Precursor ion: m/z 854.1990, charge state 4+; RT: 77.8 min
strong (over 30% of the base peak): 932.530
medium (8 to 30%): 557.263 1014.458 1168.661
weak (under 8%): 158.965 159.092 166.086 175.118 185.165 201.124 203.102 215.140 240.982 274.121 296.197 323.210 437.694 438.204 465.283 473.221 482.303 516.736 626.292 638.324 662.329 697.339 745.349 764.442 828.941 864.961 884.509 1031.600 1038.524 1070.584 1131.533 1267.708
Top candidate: VM[Oxidation]GSSGPLEASVLVTIEASGSSAVHVPAPGGAPPIR
Posterior probability: 0.90
Mods: oxidation on M2
Chemical formula: C148H245N41O49S
Explained intensity: 72%
Backbone bonds with an ion: 10 of 35
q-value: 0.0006
Precursor neutral mass: 3412.767 Da
Residues the ladder does not order: V1-L8, E9-V12, L13-A18, S19-A23, P27-A28, P29-A32, P33-I35
Fragment annotation: 932.530 [y10+]; 1014.458 [b11-H2O+]; 1168.661 [y12+]; 1031.600 [y11+]; 764.442 [y8+]; 828.941 [y18++]; 201.124 [internal VT]; 465.283 [y4-NH3+]; 215.140 [internal TI]; 1267.708 [y13+]; 1131.533 [b12+]; 745.349 [b8+]; 175.118 [y1+]; 482.303 [y4+]

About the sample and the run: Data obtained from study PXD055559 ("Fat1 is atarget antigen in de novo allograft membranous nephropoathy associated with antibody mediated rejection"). Sample from Homo sapiens. Recorded for this sample: material: kidney allograft glomeruli (laser-microdissected, FFPE). Proteins were subjected to digestion with trypsin. Instrument of acquisition: Q Exactive.